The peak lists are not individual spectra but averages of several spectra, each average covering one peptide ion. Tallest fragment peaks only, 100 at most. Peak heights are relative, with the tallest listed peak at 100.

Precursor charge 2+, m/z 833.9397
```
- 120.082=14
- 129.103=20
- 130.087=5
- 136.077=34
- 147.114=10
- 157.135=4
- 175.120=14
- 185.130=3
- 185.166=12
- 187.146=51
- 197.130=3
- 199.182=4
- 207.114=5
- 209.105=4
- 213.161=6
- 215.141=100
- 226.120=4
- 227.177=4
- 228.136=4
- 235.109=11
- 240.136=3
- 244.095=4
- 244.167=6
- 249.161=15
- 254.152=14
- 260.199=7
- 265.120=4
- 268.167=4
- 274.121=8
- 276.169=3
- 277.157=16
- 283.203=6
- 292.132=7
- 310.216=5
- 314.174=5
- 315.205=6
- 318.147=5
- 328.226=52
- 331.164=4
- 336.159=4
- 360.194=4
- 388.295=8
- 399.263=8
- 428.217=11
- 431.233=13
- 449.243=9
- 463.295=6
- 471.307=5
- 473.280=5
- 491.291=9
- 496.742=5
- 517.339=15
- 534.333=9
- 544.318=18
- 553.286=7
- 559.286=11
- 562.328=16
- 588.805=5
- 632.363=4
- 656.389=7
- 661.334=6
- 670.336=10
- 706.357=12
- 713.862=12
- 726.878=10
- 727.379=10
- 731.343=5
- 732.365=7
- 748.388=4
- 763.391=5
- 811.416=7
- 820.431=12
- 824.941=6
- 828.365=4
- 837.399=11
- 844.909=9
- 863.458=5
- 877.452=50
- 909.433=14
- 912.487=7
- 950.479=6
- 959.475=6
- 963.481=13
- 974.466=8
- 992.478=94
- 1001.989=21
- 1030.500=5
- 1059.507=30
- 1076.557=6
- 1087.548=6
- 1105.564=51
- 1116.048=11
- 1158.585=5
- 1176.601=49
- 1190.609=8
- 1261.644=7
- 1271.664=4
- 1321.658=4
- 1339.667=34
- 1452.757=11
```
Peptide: TLLYAIN[Deamidated]GGMDEKLK
Match probability: 99%
Mods: deamidation on N7
Formula: C74H123N17O24S
Calculated mass: 1665.8648 Da
Backbone bonds with an ion: 12 of 14
Order taken from the database: T1-L2, G9-M10
Interpreted peaks:
mz,ion
215.141,b2
992.478,y9
328.226,b3
187.146,a2
1105.564,y10
877.452,y8
1176.601,y11
1339.667,y12
136.077,imm. Y
129.103,y1-18
544.318,b5-18
562.328,b5
277.157,int(LY)
517.339,y4
249.161,int(LY-28)
820.431,y7
1452.757,y13
235.109,int(YA)
727.379,y13(2+) iso1
147.114,y1
670.336,y12(2+)
726.878,y13(2+)
534.333,a5
491.291,b4
974.466,y9-18
388.295,y3
553.286,y10(2+)
260.199,y2
661.334,y12-18(2+)
1087.548,y10-18
463.295,a4
824.941,precursor-18(2+)
1158.585,y11-18
310.216,b3-18
588.805,y11(2+)
207.114,int(YA-28)
130.087,y1-17
473.280,b4-18
496.742,y9(2+)
632.363,y5
199.182,int(LL-28)
157.135,int(AI-28)
1321.658,y12-18
227.177,int(LL)
185.130,int(AI)
197.130,b2-18

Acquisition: organism=Escherichia coli. The spectra were recorded with HCD fragmentation.